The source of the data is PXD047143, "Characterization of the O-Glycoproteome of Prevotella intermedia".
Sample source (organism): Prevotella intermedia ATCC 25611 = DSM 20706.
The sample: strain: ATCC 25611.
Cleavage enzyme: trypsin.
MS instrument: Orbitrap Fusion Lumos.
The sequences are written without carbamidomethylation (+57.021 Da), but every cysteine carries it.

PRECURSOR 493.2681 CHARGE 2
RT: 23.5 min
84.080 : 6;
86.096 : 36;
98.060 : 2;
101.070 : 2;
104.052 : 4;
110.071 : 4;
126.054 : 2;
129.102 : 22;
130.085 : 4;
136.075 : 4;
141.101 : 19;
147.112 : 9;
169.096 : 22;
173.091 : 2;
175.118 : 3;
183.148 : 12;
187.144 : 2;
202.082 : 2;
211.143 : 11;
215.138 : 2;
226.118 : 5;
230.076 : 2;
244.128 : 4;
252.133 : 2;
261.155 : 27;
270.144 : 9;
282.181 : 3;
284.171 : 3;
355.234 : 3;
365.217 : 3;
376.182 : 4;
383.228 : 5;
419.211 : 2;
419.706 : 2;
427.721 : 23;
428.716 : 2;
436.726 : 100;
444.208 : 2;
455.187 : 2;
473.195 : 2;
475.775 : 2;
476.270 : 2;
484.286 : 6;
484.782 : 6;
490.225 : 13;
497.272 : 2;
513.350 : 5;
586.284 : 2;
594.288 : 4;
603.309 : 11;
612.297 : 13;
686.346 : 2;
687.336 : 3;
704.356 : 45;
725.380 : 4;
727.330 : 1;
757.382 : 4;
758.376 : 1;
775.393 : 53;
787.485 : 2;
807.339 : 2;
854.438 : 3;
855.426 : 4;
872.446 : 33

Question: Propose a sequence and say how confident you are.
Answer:
1. IPATINDNK, secure, 99%

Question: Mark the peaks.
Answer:
immonium K-NH3 84.080
immonium L/I 86.096
y1-H2O 129.102
y1-NH3 130.085
PA-CO internal 141.101
y1 147.112
PA internal 169.096
AT internal 173.091
a2 183.148
TI-CO internal 187.144
ND-CO internal 202.082
b2 211.143
TI internal 215.138
ND internal 230.076
y2-NH3 244.128
PAT-H2O internal 252.133
y2 261.155
PAT internal 270.144
b3 282.181
a4 355.234
b4-H2O 365.217
y3 376.182
b4 383.228
y8-H2O++ 427.721
y8++ 436.726
TIND internal 444.208
y4-NH3 473.195
y4 490.225
PATIN internal 497.272
y5-NH3 586.284
y5 603.309
PATIND internal 612.297
y6-H2O 686.346
y6 704.356
b7 725.380
y7-H2O 757.382
y7 775.393
y8-H2O 854.438
y8-NH3 855.426
y8 872.446

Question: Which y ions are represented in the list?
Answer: y1, y2, y3, y4, y5, y6, y7 and y8.

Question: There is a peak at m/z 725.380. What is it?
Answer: The m/z 725.380 peak is b7, meaning the first 7 residues (IPATIND), charge 1+.